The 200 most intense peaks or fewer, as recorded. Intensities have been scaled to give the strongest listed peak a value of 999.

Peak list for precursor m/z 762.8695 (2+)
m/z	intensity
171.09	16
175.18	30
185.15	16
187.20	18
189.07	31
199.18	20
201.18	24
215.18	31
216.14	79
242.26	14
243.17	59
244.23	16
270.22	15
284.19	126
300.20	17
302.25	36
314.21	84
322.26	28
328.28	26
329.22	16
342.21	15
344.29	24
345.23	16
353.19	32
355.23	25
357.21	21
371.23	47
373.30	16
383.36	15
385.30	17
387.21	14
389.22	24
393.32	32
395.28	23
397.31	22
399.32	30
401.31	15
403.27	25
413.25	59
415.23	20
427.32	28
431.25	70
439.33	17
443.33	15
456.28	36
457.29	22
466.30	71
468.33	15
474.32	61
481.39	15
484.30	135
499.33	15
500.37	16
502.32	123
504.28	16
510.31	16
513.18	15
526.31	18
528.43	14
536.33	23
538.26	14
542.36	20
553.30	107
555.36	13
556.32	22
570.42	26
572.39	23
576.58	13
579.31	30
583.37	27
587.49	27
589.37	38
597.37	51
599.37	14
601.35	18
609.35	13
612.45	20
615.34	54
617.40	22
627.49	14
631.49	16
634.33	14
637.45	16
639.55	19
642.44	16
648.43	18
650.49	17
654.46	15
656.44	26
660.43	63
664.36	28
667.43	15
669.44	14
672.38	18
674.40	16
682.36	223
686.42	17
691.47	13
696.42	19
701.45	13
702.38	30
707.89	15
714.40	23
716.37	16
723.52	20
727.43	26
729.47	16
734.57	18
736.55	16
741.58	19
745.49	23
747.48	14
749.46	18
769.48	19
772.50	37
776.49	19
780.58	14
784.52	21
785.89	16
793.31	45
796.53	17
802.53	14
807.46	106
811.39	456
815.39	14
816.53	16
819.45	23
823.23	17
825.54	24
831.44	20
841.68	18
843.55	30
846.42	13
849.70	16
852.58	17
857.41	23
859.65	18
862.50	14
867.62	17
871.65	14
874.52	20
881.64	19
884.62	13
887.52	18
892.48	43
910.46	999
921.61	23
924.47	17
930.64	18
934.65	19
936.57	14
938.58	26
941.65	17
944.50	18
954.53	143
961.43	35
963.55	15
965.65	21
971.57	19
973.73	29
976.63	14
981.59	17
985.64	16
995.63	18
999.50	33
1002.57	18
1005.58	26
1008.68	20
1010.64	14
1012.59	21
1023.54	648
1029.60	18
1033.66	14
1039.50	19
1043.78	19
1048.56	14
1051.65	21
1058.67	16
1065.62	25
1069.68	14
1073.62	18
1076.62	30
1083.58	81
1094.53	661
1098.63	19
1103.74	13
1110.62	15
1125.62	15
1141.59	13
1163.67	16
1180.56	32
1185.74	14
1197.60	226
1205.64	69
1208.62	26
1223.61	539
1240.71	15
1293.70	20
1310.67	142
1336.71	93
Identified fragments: y1 +R 175.18, y2 +F 322.26, y3 +A 393.32, y4 +C[Carbamidomethyl] 553.30, y5 +E 682.36, y6 +E 811.39, y7 +V 910.46, y8 +I 1023.54, y9 +A 1094.53, y10 +E 1223.61, y11 +I 1336.71, b2 +ST 189.07, b3 +I 302.25, b4 +E 431.25, b5 +A 502.32, b6 +I 615.34, b7 +V 714.40, b8 +E 843.55, y4-NH3 536.33, y5-H2O 664.36, y6-H2O 793.31, y7-H2O 892.48, y8-H2O 1005.58, y9-H2O 1076.62, y10-H2O 1205.64, b3-H2O 284.19, b4-H2O 413.25, b5-H2O 484.30, b6-H2O 597.37, b8-H2O 825.54, b9-H2O 954.53, a4 403.27, a5 474.32
Sequence: STIEAIVEEC[Carbamidomethyl]AFR
Match probability: 99%
PTMs: carbamidomethylation on C10
Chemical formula: C65H105N17O23S
Explained intensity: 56%
Observed mass: 1523.724 Da
Residues the ladder does not order: S1-T2

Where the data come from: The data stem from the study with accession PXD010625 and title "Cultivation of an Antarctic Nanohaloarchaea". Conditions of this sample: run type: fraction series; organism: Candidatus Nanohaloarchaeum antarcticus with Halorubrum lacusprofundi (enrichment co-culture); material: cells (whole cell protein extract); extract: SDS-PAGE gel slice, in-gel trypsin digest; fraction: gel slice below 52 kDa. Protein digestion was performed with trypsin. Recorded on Orbitrap Fusion Lumos. Fragments were measured at unit resolution, so match them within 0.5 m/z.